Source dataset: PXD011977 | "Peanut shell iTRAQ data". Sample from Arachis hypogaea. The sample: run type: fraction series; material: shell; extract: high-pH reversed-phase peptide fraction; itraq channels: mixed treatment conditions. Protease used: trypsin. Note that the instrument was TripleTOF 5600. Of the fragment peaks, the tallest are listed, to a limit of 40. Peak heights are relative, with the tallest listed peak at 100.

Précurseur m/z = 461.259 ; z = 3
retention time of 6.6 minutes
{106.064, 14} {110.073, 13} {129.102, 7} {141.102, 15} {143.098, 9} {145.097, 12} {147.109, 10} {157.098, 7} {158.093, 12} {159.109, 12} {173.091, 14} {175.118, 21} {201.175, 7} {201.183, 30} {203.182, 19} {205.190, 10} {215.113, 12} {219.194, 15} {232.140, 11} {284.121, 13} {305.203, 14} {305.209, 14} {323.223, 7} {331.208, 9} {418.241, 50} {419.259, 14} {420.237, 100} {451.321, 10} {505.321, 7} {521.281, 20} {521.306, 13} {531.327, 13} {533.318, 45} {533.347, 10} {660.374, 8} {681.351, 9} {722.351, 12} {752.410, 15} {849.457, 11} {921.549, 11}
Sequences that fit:
1) [+304.2054]-DIPADDK[+304.2054] (0.95)
Elemental formula: C46[13C]14H100N14[15N]2O20
Bond coverage: 4 of 6
Protein match: Ankyrin repeat domain-containing protein 2B (Ahy_A05g021723, A0A445CY91)
Taxon: Arachis hypogaea
Order taken from the database: A4-D6
Assignments: 284.12: int PAD | 305.21: intact tag | 420.24: b1 | 451.32: y1 | 505.32: a2 | 533.32: b2 | 752.41: y4 | 849.46: y5